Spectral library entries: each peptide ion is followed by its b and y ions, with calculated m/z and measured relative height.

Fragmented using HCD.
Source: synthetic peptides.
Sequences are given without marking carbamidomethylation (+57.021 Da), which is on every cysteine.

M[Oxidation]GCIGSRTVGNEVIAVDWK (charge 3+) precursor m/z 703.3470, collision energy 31
pic 147.113 intensité 46 y1
pic 205.064 intensité 25 b2
pic 333.192 intensité 100 y2
pic 365.095 intensité 67 b3
pic 440.194 intensité 11 b8(2+)
pic 448.219 intensité 36 y3
pic 547.287 intensité 24 y4
pic 565.796 intensité 7 y10(2+)
pic 575.261 intensité 14 b11(2+)
pic 618.325 intensité 59 y5
pic 639.782 intensité 40 b12(2+)
pic 689.316 intensité 20 b13(2+)
pic 731.409 intensité 61 y6
pic 745.858 intensité 6 b14(2+)
pic 787.420 intensité 16 y14(2+)
pic 815.931 intensité 80 y15(2+)
pic 830.477 intensité 23 y7
pic 872.473 intensité 65 y16(2+)
pic 952.488 intensité 25 y17(2+)
pic 978.450 intensité 9 b9
pic 980.999 intensité 28 y18(2+)
pic 1130.584 intensité 14 y10
pic 1278.557 intensité 9 b12

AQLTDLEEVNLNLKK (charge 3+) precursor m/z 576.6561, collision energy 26
pic 147.113 intensité 3 y1
pic 200.103 intensité 38 b2
pic 275.208 intensité 3 y2
pic 313.187 intensité 4 b3
pic 365.235 intensité 1 y6(2+)
pic 388.292 intensité 1 y3
pic 414.235 intensité 1 b4
pic 414.769 intensité 2 y7(2+)
pic 479.290 intensité 2 y8(2+)
pic 502.335 intensité 4 y4
pic 529.262 intensité 1 b5
pic 543.811 intensité 3 y9(2+)
pic 600.353 intensité 10 y10(2+)
pic 615.419 intensité 3 y5
pic 642.346 intensité 1 b6
pic 657.867 intensité 14 y11(2+)
pic 708.391 intensité 42 y12(2+)
pic 729.462 intensité 10 y6
pic 764.933 intensité 100 y13(2+)
pic 771.388 intensité 1 b7
pic 828.530 intensité 7 y7
pic 828.962 intensité 2 y14(2+)
pic 900.431 intensité 1 b8
pic 957.573 intensité 9 y8
pic 1086.615 intensité 7 y9
pic 1199.699 intensité 2 y10
pic 1314.726 intensité 3 y11
pic 1415.774 intensité 1 y12

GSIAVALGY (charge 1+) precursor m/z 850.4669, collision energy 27
pic 145.061 intensité 1 b2
pic 182.081 intensité 4 y1
pic 239.103 intensité 16 y2
pic 258.145 intensité 22 b3
pic 329.182 intensité 100 b4
pic 352.187 intensité 16 y3
pic 423.224 intensité 11 y4
pic 428.250 intensité 47 b5
pic 499.287 intensité 91 b6
pic 522.292 intensité 9 y5
pic 593.329 intensité 2 y6
pic 612.372 intensité 23 b7
pic 669.393 intensité 11 b8
pic 706.413 intensité 1 y7

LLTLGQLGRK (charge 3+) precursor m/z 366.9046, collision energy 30
pic 147.113 intensité 6 y1
pic 227.175 intensité 15 b2
pic 237.163 intensité 2 y4(2+)
pic 301.193 intensité 1 y5(2+)
pic 328.223 intensité 2 b3
pic 329.703 intensité 29 y6(2+)
pic 360.235 intensité 20 y3
pic 386.245 intensité 36 y7(2+)
pic 436.769 intensité 80 y8(2+)
pic 473.319 intensité 23 y4
pic 493.311 intensité 25 y9(2+)
pic 601.378 intensité 10 y5
pic 658.399 intensité 100 y6
pic 771.484 intensité 17 y7
pic 872.531 intensité 4 y8

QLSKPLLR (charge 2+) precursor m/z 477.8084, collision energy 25
pic 175.119 intensité 32 y1
pic 242.150 intensité 20 b2
pic 288.203 intensité 3 y2
pic 313.721 intensité 4 y5(2+)
pic 329.182 intensité 5 b3
pic 357.237 intensité 8 y6(2+)
pic 401.287 intensité 2 y3
pic 413.779 intensité 9 y7(2+)
pic 498.340 intensité 100 y4
pic 626.435 intensité 13 y5
pic 713.467 intensité 88 y6
pic 780.498 intensité 3 b7
pic 826.551 intensité 6 y7